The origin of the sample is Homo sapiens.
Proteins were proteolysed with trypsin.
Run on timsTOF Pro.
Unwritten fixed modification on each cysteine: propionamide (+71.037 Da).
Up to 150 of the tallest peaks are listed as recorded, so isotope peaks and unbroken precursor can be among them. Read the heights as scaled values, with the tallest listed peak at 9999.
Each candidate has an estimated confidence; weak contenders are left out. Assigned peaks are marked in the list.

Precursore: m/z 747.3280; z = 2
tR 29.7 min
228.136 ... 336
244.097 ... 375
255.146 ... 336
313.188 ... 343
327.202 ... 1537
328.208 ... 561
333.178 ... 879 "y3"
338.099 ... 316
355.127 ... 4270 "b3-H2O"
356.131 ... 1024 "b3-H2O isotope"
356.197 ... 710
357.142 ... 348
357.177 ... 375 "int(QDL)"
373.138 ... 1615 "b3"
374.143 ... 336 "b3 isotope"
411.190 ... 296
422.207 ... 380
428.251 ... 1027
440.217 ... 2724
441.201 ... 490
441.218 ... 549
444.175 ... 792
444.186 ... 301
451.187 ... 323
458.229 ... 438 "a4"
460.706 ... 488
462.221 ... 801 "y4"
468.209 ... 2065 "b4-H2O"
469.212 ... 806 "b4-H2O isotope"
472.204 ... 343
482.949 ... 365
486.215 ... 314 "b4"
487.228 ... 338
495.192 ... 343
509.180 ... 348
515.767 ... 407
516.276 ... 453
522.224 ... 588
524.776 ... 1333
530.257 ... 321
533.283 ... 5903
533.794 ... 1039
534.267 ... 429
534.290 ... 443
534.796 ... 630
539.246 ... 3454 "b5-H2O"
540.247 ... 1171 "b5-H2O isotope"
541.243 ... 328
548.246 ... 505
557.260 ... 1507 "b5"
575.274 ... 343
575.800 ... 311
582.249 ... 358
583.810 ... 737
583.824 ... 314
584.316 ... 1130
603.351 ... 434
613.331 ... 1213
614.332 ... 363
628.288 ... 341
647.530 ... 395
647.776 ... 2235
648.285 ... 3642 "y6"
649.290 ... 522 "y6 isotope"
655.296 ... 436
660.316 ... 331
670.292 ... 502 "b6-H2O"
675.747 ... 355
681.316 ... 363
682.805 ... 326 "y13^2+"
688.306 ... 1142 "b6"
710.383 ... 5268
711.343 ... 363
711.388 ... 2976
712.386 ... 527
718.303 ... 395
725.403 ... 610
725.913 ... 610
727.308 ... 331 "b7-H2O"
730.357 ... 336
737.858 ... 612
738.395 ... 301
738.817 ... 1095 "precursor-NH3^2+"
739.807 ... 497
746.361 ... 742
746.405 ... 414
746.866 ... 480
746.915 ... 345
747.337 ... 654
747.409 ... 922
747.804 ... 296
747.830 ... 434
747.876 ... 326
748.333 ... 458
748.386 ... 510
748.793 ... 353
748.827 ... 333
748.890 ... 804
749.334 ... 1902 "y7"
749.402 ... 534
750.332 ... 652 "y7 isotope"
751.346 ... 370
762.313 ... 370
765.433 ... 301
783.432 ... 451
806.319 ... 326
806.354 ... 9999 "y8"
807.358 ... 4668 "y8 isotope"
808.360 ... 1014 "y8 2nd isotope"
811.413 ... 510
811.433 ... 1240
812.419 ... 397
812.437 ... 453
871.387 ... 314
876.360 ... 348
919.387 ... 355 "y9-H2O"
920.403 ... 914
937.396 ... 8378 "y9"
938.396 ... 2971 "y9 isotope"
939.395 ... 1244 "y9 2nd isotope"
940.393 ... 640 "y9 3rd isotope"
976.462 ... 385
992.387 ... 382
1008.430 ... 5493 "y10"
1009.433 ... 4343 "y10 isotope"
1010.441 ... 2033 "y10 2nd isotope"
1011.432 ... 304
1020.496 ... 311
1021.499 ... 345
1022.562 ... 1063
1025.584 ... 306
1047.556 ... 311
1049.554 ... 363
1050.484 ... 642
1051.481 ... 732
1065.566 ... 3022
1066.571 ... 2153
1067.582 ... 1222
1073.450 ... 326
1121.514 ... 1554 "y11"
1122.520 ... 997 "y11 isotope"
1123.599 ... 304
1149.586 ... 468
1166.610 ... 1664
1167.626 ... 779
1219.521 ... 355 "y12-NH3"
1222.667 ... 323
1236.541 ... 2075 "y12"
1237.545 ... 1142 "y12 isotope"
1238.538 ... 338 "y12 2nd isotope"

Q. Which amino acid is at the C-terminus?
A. Lysine [K].

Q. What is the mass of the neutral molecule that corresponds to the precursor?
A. The neutral mass is 1492.641 Da, from (m/z − 1.00728) × 2.

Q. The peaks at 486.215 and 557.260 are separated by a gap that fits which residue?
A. The spacing of 71.045 matches alanine (A), whose residue mass is 71.037.

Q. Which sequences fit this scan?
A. EQDLAMGTDAEGEK, very strong

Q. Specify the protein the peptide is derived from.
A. Syntaxin-binding protein 1 (STXBP1, P61764), residues 369 to 382.

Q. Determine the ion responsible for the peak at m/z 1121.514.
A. The ion at m/z 1121.514 is y11, corresponding to the last 11 residues (LAMGTDAEGEK), charge 1+.

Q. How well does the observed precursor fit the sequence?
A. Theory gives m/z 747.3249; the error is then +4.2 ppm.